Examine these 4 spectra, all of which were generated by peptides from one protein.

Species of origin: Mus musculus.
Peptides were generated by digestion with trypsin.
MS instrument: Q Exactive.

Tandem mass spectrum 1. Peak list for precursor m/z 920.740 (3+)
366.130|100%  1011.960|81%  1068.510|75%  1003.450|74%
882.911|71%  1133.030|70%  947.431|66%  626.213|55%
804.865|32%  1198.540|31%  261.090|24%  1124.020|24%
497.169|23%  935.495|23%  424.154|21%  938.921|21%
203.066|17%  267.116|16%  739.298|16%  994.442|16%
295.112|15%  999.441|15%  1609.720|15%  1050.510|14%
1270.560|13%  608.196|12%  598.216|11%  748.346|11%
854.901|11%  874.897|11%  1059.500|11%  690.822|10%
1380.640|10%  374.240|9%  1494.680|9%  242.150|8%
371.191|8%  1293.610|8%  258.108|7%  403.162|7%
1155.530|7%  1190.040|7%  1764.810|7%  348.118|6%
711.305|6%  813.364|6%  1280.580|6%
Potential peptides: {"SDYMEIQEGVNNSNEDFREENLK": 0.99}
Fragment matches: 203.07 [b2+], 242.15 [int. IQ], 258.11 [int. QE], 261.09 [int. ME], 267.12 [int. YM-CO], 295.11 [int. YM], 348.12 [b3-H2O+], 366.13 [b3+], 371.19 [int. EIQ], 374.24 [y3+], 424.15 [int. YME], 497.17 [b4+], 598.22 [a5+], 608.20 [b5-H2O+], 626.21 [b5+], 690.82 [y11++], 711.31 [a6+], 739.30 [b6+], 804.87 [y13++], 882.91 [y15++], 935.50 [y7+], 938.92 [y16-NH3++], 947.43 [y16++], 1124.02 [y19-NH3++], 1270.56 [y21-H2O++], 1293.61 [y10+], 1380.64 [y11+], 1494.68 [y12+], 1764.81 [y15+]

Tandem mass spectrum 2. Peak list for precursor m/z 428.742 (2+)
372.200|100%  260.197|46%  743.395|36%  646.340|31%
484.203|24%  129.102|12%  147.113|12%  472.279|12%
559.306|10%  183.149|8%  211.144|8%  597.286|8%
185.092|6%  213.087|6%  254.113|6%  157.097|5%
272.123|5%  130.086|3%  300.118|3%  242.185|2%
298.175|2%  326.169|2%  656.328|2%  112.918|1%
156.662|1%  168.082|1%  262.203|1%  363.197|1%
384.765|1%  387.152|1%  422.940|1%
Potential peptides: {"IPSSPDLK": 0.99}
Fragment matches: 129.10 [y1-H2O+], 130.09 [y1-NH3+], 147.11 [y1+], 157.10 [int. PS-CO], 183.15 [a2+], 185.09 [int. PS], 211.14 [b2+], 213.09 [int. PD], 242.19 [y2-H2O+], 254.11 [int. PSS-H2O], 260.20 [y2+], 272.12 [int. PSS], 298.18 [b3+], 300.12 [int. SPD], 326.17 [int. PDL], 363.20 [y7-H2O++], 372.20 [y7++], 387.15 [int. SSPD], 472.28 [y4+], 484.20 [int. PSSPD], 559.31 [y5+], 597.29 [b6+], 646.34 [y6+], 743.40 [y7+]

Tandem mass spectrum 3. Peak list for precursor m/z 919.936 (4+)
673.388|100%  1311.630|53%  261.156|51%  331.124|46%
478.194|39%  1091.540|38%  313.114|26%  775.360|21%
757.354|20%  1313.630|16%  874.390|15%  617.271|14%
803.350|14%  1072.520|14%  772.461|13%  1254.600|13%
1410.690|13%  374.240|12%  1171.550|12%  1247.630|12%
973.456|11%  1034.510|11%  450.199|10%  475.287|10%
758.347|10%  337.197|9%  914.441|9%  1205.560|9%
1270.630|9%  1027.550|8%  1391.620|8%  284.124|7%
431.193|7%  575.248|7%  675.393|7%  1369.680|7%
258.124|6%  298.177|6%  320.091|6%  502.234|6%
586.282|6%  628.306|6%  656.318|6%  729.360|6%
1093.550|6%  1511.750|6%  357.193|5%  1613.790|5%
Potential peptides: {"DSQFPSIPDAFWWAVVSMTTVGYGDM[+15.9949]VPTTIGGK": 0.99}
Fragment matches: 258.12 [int. WA], 261.16 [y3+], 284.12 [int. PDA], 298.18 [int. PSI], 313.11 [b3-H2O+], 320.09 [int. GDM[+15.9949]], 331.12 [b3+], 337.20 [y7++], 357.19 [int. WAV], 374.24 [y4+], 431.19 [int. PDAF], 450.20 [a4+], 475.29 [y5+], 478.19 [b4+], 575.25 [b5+], 617.27 [int. PDAFW], 656.32 [y13++], 673.39 [y7+], 757.35 [b7-H2O+], 758.35 [b7-NH3+], 772.46 [y8+], 775.36 [b7+], 803.35 [int. PDAFWW], 1034.51 [y10+], 1091.54 [y11+], 1205.56 [b11+], 1247.63 [y13-CH4SO+], 1254.60 [y12+], 1311.63 [y13+], 1391.62 [b12+], 1410.69 [y14+], 1511.75 [y15+]

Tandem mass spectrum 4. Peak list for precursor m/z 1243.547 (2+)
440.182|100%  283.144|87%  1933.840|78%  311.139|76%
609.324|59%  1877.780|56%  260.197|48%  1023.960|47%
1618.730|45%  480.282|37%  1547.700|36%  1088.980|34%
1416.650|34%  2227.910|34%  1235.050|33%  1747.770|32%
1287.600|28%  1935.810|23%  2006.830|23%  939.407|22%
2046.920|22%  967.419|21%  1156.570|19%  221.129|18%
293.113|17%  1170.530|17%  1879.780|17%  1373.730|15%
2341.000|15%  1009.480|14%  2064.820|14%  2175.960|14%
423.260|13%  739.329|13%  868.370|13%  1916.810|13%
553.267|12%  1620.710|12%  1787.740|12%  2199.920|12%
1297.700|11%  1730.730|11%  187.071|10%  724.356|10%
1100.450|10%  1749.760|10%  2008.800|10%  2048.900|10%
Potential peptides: {"FYELGEEAMEMFREDEGYIK": 0.99}
Fragment matches: 187.07 [int. GE], 260.20 [y2+], 283.14 [a2+], 293.11 [int. YE], 311.14 [b2+], 423.26 [y3+], 440.18 [b3+], 480.28 [y4+], 553.27 [b4+], 609.32 [y5+], 724.36 [y6+], 739.33 [b6+], 868.37 [b7+], 939.41 [b8+], 967.42 [y16++], 1023.96 [y17++], 1156.57 [y9+], 1235.05 [precursor-NH3++], 1287.60 [y10+], 1416.65 [y11+], 1547.70 [y12+], 1618.73 [y13+], 1730.73 [y14-NH3+], 1747.77 [y14+], 1877.78 [b15+], 1916.81 [y16-NH3+], 1933.84 [y16+], 2006.83 [b16+], 2046.92 [y17+], 2175.96 [y18+]

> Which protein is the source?
Potassium voltage-gated channel subfamily A member 2 (Kcna2, P63141).

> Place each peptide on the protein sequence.
FYELGEEAMEMFREDEGYIK (115-134), DSQFPSIPDAFWWAVVSMTTVGYGDMVPTTIGGK (355-388), IPSSPDLK (438-445), SDYMEIQEGVNNSNEDFREENLK (456-478).

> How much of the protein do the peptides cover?
Residue count: 85 covered of 499 total (17%).